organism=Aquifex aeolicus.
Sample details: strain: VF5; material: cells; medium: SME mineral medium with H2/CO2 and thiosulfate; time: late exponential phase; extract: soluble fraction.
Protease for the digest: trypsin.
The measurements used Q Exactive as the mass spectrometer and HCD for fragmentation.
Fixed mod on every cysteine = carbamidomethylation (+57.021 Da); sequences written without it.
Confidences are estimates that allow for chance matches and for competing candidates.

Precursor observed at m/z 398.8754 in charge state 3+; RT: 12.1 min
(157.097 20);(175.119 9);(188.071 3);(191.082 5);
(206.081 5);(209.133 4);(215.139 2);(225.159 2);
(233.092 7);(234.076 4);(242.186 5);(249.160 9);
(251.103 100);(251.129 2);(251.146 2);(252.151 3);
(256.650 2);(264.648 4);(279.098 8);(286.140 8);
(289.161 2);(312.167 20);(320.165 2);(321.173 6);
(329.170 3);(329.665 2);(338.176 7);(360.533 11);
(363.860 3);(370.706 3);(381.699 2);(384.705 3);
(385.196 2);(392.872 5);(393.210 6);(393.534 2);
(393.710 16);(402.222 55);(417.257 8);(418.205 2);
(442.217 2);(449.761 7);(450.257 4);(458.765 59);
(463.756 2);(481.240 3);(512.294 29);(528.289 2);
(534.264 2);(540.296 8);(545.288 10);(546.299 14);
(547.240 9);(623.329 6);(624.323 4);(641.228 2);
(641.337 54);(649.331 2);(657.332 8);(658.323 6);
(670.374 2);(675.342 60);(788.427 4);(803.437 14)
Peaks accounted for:
417.257 → y3+ +NRK
209.133 → y3++
546.299 → y4+ +E
675.342 → y5+ +E
338.176 → y5++
803.437 → y6+ +K
402.222 → y6++
458.765 → y7++ +I
540.296 → y8++ +Y
360.533 → y8+++
279.098 → b2+ +DY
528.289 → y4-H2O+
264.648 → y4-H2O++
657.332 → y5-H2O+
329.170 → y5-H2O++
329.665 → y5-NH3++
393.710 → y6-NH3++
449.761 → y7-H2O++
251.103 → a2+
392.872 → p-H2O+++
242.186 → int IK
393.210 → p-H2O+++ isotope
Putative IDs:
1. DYIKEENRK (very high)
Theoretical neutral mass: 1193.6041 Da
Precursor error: +0.3 ppm
Intensity explained: 60%
Bond coverage: 6 of 8
Protein: Gamma-glutamyl phosphate reductase (proA, O67166)
Location: 42-50
Protein's organism: Aquifex aeolicus
Precursor neutral mass: 1193.604 Da